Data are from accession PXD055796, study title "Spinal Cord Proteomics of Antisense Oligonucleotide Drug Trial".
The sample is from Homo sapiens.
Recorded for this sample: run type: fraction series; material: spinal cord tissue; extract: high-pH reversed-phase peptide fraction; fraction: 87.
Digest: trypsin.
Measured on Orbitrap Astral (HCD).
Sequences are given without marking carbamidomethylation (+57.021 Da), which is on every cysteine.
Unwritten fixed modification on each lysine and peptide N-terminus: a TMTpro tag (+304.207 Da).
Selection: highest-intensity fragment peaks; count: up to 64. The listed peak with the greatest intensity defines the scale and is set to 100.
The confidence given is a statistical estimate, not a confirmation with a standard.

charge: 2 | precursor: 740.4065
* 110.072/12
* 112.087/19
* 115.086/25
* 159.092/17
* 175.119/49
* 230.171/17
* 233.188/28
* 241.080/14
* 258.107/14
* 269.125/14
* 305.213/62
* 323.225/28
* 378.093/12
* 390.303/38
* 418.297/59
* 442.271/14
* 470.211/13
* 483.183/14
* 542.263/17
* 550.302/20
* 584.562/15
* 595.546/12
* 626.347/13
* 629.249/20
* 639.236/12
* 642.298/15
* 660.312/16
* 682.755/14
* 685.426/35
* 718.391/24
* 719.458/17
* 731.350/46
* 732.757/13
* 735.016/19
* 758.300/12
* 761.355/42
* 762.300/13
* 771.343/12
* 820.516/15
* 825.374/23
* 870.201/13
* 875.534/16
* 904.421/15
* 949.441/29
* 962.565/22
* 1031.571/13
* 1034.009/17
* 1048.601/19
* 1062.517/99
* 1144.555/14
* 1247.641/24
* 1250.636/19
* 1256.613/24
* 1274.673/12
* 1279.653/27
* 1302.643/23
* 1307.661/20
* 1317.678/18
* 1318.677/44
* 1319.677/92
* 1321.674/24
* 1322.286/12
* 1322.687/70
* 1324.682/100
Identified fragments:
ion	m/z
y1+	175.119
y6+	660.312
y7+	761.355
y9+	949.441
y10+	1062.517
b1+	418.297
b4+	719.458
b5+	820.516
b8+	1048.601
y6-H2O+	642.298
b8-NH3+	1031.571
a1+	390.303
immonium R-NH3	112.087
intact tag	305.213
Putative IDs:
#1 IISTTNGGQER 99%
Modifications: only the fixed ones | Elemental formula: C55[13C]7H107N17[15N]2O22 | Calculated mass: 1478.8014 Da | Matched intensity: 30% | Cleavages seen: 6 of 10 | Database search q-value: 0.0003 | Protein match: Amine oxidase [flavin-containing] B (MAOB, P27338) | Species: Homo sapiens | Precursor neutral mass: 1478.798 Da | Stretches of unproven order: S3-T4, N6-G8, Q9-E10